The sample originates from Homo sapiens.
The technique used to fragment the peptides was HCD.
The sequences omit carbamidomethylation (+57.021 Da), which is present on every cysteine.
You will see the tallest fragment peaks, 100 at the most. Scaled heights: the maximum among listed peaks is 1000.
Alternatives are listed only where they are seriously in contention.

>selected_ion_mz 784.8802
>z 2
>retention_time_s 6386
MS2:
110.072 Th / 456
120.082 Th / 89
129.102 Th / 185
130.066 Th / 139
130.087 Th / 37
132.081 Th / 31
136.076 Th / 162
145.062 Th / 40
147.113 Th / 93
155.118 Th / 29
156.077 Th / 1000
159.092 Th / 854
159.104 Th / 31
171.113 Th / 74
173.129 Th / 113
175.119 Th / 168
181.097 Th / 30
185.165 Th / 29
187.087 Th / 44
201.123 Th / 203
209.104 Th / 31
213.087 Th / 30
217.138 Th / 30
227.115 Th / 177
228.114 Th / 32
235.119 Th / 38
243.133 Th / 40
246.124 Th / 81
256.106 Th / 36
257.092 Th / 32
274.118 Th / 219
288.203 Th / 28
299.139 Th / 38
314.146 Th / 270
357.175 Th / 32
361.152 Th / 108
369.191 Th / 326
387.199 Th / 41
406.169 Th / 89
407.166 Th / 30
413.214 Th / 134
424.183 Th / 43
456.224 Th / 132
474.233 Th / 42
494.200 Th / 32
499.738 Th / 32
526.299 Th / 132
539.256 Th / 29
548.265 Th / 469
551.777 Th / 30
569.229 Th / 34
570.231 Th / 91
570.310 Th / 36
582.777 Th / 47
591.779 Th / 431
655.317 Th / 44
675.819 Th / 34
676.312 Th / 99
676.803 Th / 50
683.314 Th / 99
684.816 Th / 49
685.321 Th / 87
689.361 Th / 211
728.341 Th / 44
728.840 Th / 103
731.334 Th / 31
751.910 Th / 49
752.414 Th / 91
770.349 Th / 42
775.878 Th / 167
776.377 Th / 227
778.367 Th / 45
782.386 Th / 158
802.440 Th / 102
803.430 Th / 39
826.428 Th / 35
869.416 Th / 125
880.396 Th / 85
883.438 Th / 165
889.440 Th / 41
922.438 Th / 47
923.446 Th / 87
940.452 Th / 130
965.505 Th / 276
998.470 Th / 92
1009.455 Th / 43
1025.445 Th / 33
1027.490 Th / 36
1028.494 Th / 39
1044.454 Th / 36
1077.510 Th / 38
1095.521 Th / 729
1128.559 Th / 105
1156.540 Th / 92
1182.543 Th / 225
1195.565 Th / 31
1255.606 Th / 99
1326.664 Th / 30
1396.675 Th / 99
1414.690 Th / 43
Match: LSWSPDGHYLVSAH - almost certain, 99%
Elemental formula: C72H101N19O21; Calculated monoisotopic mass: 1567.7419 Da; Precursor error: +2.5 ppm; Share of listed intensity explained: 69%; Cleavages seen: 13 of 13; Protein's organism: Homo sapiens; Observed mass: 1567.746 Da; Residues whose order the peaks leave open: none
Ions assigned:
- y1, 156.08
- Imm-W, 159.09
- y10, 1095.52
- y10++, 548.27
- Imm-H, 110.07
- y11++, 591.78
- b3-H2O, 369.19
- y3, 314.15
- precursor-H2O++ isotope, 776.38
- y11, 1182.54
- int(SW), 274.12
- y6, 689.36
- b2, 201.12
- y2, 227.12
- precursor-H2O++, 775.88
- y8, 883.44
- Imm-Y, 136.08
- y4, 413.21
- y5, 526.30
- b4-H2O, 456.22
- a2, 173.13
- int(SWS), 361.15
- int(PDGHYL), 683.31
- b11, 1255.61
- y9, 998.47
- b10, 1156.54
- int(PDGHY), 570.23
- b8, 880.40
- int(SW-CO), 246.12
- y12++, 684.82
- y11-H2O++, 582.78
- y13++, 728.34
- b4, 474.23
- b3, 387.20
- y10-H2O, 1077.51
- int(SW-H2O), 256.11
- y7, 826.43
- y12-H2O++, 675.82
- b9-H2O, 1025.45
- y9++, 499.74
- y2-H2O, 209.10
- int(PD), 213.09
- int(PDGH), 407.17
- y10-H2O++, 539.26